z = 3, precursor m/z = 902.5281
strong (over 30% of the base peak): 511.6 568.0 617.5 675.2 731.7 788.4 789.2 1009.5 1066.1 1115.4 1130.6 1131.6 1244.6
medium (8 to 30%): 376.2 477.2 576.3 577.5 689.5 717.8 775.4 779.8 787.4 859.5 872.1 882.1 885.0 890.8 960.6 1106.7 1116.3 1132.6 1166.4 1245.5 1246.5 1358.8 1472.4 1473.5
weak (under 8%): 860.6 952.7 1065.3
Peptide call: [+229.1629]-VVSNSAPHLVDINPSSGLLVTK[+229.1629]
Match confidence: 0.99
Lower-ranked matches: none found
Elemental formula: C115[13C]8H207N29[15N]2O36; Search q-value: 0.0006; Precursor neutral mass: 2704.562 Da
Annotation:
376.2  y1
477.2  y2
576.3  y3
689.5  y4
859.5  y6
1130.6  y9
1244.6  y10
787.4  b6
511.6  b8 2+
568.0  b9 2+
617.5  b10 2+
675.2  b11 2+
731.7  b12 2+
788.4  b13 2+
952.7  b17 2+
1009.5  b18 2+
1065.3  b19 2+
1115.4  b20 2+
779.8  b13-NH3 2+ or b13-H2O 2+
577.5  y3 M+1
860.6  y6 M+1
1245.5  y10 M+1

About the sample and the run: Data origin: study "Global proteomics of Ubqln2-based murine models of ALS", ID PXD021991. The study covers Homo sapiens and Mus musculus. Sample details: material: hippocampus; tmt channels: Ubqln2 knockout and wild type littermates mixed; method: TMT10-plex SPS-MS3, Orbitrap Fusion; fraction: 2. The digesting enzyme was trypsin. Fragmentation = CID. Fragment m/z values are accurate only to about 0.5.